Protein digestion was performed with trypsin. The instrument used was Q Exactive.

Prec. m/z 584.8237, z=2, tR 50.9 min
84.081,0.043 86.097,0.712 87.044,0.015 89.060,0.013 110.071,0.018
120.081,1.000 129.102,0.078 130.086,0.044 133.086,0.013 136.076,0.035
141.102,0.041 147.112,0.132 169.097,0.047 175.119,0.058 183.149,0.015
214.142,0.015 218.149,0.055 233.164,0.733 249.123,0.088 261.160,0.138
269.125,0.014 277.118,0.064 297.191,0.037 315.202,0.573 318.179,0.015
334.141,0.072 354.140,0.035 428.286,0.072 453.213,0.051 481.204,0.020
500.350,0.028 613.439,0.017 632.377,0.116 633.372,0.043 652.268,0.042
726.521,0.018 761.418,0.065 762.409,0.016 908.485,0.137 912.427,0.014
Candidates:
1. FIFEGFLPAK (0.99)
Formula: C60H85N11O13
Error: +0.0 ppm
Cleavages seen: 7 of 9
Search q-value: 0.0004
Neutral mass: 1167.633 Da
Order not shown by the fragments: F1-I2, G5-F6
Identified fragments: imm. K-17 at 84.081; imm. L/I at 86.097; imm. F at 120.081; y1-18 at 129.102; y1-17 at 130.086; internal PA-28 at 141.102; y1 at 147.112; internal PA at 169.097; y2 at 218.149; a2 at 233.164; internal FE-28 at 249.123; b2 at 261.160; internal FE at 277.118; y3-18 at 297.191; y3 at 315.202; internal GFL at 318.179; internal FEG at 334.141; y4 at 428.286; internal FEGF at 481.204; y6 at 632.377; y7 at 761.418; y8 at 908.485